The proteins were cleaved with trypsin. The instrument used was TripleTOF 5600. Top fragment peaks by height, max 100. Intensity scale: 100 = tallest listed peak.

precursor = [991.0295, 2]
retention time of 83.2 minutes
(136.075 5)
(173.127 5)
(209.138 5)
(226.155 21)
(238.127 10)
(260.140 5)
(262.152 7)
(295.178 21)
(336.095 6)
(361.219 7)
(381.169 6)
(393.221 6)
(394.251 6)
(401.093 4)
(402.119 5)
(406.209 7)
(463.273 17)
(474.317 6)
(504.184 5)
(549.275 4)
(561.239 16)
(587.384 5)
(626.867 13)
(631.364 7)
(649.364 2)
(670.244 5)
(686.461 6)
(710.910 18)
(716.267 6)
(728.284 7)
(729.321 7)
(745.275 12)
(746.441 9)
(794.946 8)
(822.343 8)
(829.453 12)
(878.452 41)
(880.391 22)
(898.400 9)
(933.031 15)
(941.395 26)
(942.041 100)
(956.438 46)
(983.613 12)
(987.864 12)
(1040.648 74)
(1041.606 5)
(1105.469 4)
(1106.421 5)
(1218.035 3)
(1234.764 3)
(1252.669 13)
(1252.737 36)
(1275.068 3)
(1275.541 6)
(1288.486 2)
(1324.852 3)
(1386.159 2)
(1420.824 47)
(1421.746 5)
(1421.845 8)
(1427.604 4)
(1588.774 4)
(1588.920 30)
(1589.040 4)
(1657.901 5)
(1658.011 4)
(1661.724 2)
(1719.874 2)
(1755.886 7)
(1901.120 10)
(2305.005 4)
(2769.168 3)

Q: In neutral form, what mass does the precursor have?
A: 1980.044 Da, i.e. (m/z − 1.00728) × 2.

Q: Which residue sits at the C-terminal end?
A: It is arginine (R).

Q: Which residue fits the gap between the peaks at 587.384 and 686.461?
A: Gap of 99.077 observed, consistent with residue mass 99.068 for valine (V).

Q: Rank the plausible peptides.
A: {"KPS(+79.97)PAPAPDGPSLVLLVSR": "98%"}

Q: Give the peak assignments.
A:
* 226.155 = b2
* 262.152 = y2
* 295.178 = b3-H3PO4
* 336.095 = int. S(+79.97)PA
* 361.219 = y3
* 463.273 = b5-H3PO4
* 561.239 = b5
* 587.384 = y5
* 626.867 = y12^2+
* 631.364 = b7-H3PO4
* 686.461 = y6
* 710.910 = y14^2+
* 729.321 = b7
* 746.441 = y15^2+
* 794.946 = y16^2+
* 829.453 = y17-H3PO4^2+
* 878.452 = y17^2+
* 941.395 = b9
* 942.041 = parent-H3PO4^2+
* 983.613 = y9
* 1040.648 = y10
* 1252.737 = y12
* 1420.824 = y14
* 1588.920 = y16
* 1657.901 = y17-H3PO4
* 1755.886 = y17

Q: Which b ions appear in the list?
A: b2, b5, b7 and b9.

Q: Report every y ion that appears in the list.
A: y2, y3, y5, y6, y9, y10, y12, y14, y15, y16 and y17.

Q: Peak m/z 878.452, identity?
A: For m/z 878.452, the assignment is y17^2+: the last 17 residues (SPAPAPDGPSLVLLVSR), charge 2+.

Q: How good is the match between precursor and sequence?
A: Theory gives m/z 991.0295; the error is then 0.0 ppm.